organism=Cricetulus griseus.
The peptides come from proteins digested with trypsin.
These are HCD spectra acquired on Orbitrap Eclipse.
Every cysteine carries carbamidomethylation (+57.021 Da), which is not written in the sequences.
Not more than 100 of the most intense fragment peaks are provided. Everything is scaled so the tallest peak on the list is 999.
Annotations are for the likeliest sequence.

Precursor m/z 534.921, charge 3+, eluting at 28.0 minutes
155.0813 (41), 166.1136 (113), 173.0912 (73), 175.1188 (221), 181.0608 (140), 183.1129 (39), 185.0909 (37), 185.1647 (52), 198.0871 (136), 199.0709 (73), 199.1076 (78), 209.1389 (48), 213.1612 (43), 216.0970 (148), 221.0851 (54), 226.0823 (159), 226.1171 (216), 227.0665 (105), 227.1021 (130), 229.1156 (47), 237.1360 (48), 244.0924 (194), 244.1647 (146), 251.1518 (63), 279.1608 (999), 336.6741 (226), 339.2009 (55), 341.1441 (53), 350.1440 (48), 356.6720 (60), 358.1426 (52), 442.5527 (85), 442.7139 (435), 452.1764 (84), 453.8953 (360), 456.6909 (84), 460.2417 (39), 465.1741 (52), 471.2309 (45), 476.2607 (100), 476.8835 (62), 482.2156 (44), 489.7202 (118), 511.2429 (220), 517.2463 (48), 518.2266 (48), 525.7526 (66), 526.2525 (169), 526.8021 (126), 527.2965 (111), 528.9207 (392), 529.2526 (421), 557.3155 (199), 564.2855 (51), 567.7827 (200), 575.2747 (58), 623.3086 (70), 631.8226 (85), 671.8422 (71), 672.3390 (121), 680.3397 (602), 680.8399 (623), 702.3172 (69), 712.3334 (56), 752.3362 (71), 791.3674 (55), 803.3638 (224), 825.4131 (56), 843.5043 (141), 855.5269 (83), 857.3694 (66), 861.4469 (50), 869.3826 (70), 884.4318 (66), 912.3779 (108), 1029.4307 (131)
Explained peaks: 175.1188 = y1, 166.1136 = y2^2, 557.3155 = y4, 279.1608 = y4^2, 672.3390 = y5, 336.6741 = y5^2, 442.7139 = y7^2, 511.2429 = y8^2, 567.7827 = y9^2, 680.3397 = y11^2, 453.8953 = y11^3, 244.0924 = b2, 341.1441 = b3, 226.0823 = b2-H2O, 227.0665 = b2-NH3, 452.1764 = b4-NH3, 702.3172 = b6-NH3, 1029.4307 = b9-NH3, 216.0970 = a2, 528.9207 = prec-H2O^3, 529.2526 = prec-NH3^3, 199.1076 = int(PE-CO), 226.1171 = int(PQ), 227.1021 = int(PE), 251.1518 = int(LH), 339.2009 = int(PQL), 350.1440 = int(HPD), 465.1741 = int(HPDD), 476.2607 = int(PQLH), 680.8399 = y11^2 isotope
Ranking:
#1 QDPQLHPDDPERR (confidence 0.99)
Modified residues: none
Elemental formula: C66H103N23O24
Precursor neutral mass: 1601.741 Da
Order taken from the database: Q1-D2, P7-D8, P10-E11